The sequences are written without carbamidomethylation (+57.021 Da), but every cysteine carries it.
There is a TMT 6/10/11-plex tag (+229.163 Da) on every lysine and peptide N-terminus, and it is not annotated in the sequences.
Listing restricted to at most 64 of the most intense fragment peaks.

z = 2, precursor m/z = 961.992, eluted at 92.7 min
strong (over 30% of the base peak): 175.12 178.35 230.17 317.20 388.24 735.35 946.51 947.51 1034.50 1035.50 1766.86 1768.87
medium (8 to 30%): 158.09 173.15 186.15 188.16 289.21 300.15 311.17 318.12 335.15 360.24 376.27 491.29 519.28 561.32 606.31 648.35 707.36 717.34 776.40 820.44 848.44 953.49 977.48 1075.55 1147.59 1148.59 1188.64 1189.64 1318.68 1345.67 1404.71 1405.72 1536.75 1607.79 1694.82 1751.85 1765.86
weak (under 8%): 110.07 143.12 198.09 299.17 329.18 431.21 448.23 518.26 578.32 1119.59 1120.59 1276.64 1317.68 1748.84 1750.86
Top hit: SAMSEIEGIQSLICR (99%)
Modified residues: only the fixed ones
Chemical formula: C77[13C]4H140N21[15N]O27S2
Intensity explained: 69%
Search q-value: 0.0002
Species: Homo sapiens
Observed mass: 1921.969 Da
Interpreted peaks:
y1: 175.12
y2: 335.15
y3: 448.23
y4: 561.32
y5: 648.35
y6: 776.40
y8: 946.51
y9: 1075.55
y10: 1188.64
y11: 1317.68
y12: 1404.71
b1: 317.20
b2: 388.24
b3: 519.28
b4: 606.31
b5: 735.35
b6: 848.44
b7: 977.48
b8: 1034.50
b9: 1147.59
y1-NH3: 158.09
y2-NH3: 318.12
y3-NH3: 431.21
b5-H2O: 717.34
a1: 289.21
a2: 360.24
a3: 491.29
a4: 578.32
a5: 707.36
a6: 820.44
a9: 1119.59
precursor-NH3 2+: 953.49
internal GIQ: 299.17
internal IEG: 300.15
internal IQS-H2O: 311.17
internal IQS: 329.18
intact tag: 230.17
y8 M+1: 947.51
b8 M+1: 1035.50
a9 M+1: 1120.59
b9 M+1: 1148.59

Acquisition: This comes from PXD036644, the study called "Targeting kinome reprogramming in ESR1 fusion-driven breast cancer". The study's record names Homo sapiens and Mus musculus. The sample: material: patient-derived xenograft tumor; clinical group: ER-positive breast cancer; fraction: 05. The protease here was trypsin. For these measurements the instrument was LTQ Orbitrap and fragmentation was done by HCD.